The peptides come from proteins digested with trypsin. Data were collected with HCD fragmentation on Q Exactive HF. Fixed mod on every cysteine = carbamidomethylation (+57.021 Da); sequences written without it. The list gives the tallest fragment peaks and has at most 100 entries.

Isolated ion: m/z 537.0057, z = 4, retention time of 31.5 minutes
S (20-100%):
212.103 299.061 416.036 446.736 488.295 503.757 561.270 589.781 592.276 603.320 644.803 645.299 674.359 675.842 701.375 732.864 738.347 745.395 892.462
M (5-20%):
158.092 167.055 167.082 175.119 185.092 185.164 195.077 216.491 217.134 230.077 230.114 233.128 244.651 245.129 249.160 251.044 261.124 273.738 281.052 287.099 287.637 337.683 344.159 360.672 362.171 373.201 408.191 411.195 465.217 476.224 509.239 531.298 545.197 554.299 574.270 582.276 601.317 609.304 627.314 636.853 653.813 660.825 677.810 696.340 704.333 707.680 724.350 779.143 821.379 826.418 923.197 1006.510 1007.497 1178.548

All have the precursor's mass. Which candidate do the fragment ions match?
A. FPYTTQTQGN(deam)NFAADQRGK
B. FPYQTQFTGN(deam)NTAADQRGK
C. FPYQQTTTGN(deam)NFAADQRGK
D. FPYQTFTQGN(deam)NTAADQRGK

It's A: FPYTTQTQGN(deam)NFAADQRGK. A count of matched b and y ions gives 20 for A, 9 for B, 16 for C and 9 for D.

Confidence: probable, 90%
Alternative assignments: FPYTTQTQGNN(deam)FAADQRGK (unlikely, 5%)
Peaks accounted for, assuming the first: 212.103: int(TQ-H2O); 217.134: a(2); 230.077: int(N(deam)N); 230.114: int(TQ); 233.128: int(PY-CO); 244.651: y(4)^2+; 245.129: b(2); 261.124: int(PY); 287.099: int(GN(deam)N); 337.683: y(6)^2+; 344.159: int(PYT-H2O); 362.171: int(PYT); 373.201: y(7)^2+; 408.191: b(3); 446.736: y(8)^2+; 488.295: y(4); 503.757: y(9)^2+; 509.239: b(4); 561.270: y(10)^2+; 589.781: y(11)^2+; 592.276: b(5)-H2O; 603.320: y(5); 644.803: y(12)-H2O^2+; 645.299: y(12)-NH3^2+; 653.813: y(12)^2+; 674.359: y(6); 704.333: y(13)^2+; 738.347: b(6); 745.395: y(7); 821.379: b(7)-H2O; 892.462: y(8); 1006.510: y(9); 1178.548: y(11)